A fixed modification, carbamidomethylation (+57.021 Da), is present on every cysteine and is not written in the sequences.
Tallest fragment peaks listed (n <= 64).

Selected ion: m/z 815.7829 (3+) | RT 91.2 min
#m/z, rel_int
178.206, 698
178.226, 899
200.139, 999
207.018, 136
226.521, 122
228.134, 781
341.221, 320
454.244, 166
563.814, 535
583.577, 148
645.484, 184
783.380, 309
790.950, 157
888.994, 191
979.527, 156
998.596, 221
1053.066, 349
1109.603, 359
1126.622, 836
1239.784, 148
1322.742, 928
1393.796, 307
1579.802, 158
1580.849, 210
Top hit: NILPMTPVWAPVPNLNADLK(+114.04)K, 75% or NILPMTPVWAPVPNLNADLKK(+114.04), 15%
The doubt is over which residue is modified.
Protein match: Protein transport protein Sec24B (SEC24B, O95487)
Species: Homo sapiens
Observed mass: 2444.327 Da
Explained peaks for the first candidate:
ion	m/z
a2	200.14
b2	228.13
b3	341.22
internal-PVWA	454.24
y9++	563.81
y18++	1053.07
y19++	1109.60
y9	1126.62
y11	1322.74

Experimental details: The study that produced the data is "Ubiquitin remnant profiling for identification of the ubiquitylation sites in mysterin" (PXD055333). This sample is of Homo sapiens origin. Sample conditions: strain: HEK293T; material: cells; genotype: mysterin wild type overexpression; extract: K-ε-GG ubiquitin remnant peptide enrichment. The proteins had been digested by trypsin. Acquired on Orbitrap Fusion Lumos with HCD.